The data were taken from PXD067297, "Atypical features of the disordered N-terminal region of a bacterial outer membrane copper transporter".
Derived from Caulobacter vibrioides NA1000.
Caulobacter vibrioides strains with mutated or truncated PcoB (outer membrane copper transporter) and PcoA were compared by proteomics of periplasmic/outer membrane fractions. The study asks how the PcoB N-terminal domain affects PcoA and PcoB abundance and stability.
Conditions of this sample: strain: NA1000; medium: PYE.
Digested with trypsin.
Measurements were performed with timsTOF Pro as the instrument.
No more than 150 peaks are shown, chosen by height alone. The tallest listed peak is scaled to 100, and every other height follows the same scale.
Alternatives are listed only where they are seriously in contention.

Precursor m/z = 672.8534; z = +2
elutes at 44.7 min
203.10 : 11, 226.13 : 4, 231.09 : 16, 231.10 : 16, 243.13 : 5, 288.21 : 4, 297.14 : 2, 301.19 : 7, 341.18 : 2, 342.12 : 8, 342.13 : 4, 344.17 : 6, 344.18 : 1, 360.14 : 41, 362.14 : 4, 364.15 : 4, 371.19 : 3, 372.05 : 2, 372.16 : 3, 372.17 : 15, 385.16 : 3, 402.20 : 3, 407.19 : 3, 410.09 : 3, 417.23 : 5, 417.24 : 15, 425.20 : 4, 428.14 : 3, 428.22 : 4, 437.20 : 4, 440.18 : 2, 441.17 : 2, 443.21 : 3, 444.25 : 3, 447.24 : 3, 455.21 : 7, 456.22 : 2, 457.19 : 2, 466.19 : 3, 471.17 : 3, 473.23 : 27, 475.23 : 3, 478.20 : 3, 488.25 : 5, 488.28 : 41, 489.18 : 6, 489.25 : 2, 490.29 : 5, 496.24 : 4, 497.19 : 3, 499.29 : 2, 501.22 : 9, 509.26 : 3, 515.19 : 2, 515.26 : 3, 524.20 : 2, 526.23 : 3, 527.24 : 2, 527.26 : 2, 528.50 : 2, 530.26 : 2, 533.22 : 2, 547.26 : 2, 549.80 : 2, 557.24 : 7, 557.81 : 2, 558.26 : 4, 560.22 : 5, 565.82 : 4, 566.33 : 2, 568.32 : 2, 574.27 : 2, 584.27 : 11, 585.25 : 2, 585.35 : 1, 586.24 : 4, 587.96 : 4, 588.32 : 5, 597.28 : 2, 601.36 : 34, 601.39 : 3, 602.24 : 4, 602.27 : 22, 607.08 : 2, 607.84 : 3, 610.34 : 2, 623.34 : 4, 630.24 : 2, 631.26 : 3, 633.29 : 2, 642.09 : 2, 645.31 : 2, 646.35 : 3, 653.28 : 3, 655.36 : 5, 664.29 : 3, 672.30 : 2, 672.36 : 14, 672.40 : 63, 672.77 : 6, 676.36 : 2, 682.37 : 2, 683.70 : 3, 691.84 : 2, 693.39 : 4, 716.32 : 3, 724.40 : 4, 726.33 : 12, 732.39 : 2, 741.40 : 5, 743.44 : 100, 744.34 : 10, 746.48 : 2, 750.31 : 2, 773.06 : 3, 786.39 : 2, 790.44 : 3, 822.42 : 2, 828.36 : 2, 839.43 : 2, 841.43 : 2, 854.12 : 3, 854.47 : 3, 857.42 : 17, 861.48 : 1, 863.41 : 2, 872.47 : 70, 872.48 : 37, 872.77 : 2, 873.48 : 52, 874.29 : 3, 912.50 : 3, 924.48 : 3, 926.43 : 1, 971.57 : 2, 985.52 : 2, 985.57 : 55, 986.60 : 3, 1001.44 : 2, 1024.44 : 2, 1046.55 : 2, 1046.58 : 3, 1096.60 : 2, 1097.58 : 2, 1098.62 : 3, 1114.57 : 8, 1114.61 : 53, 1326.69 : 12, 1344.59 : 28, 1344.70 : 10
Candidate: TEELEAALAELR
Reliability: 0.99
Modifications: none; Calculated monoisotopic mass: 1343.6933 Da; Mass error: -0.8 ppm; Explained intensity: 47%; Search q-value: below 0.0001; Species: Caulobacter vibrioides; Precursor neutral mass: 1343.692 Da; Residues the ladder does not order: T1-E2, E10-R12
Peak labels:
m/z 417.24: y3
m/z 488.28: y4
m/z 601.36: y5
m/z 743.44: y7
m/z 872.48: y8
m/z 985.57: y9
m/z 1114.61: y10
m/z 557.81: y10^2+
m/z 231.10: b2
m/z 360.14: b3
m/z 473.23: b4
m/z 602.27: b5
m/z 744.34: b7
m/z 857.42: b8
m/z 854.47: y8-H2O
m/z 1096.60: y10-H2O
m/z 1097.58: y10-NH3
m/z 342.13: b3-H2O
m/z 455.21: b4-H2O
m/z 726.33: b7-H2O
m/z 203.10: a2
m/z 574.27: a5
m/z 1344.70: parent
m/z 372.17: internal EEL
m/z 443.21: internal ELEA
m/z 501.22: internal EELE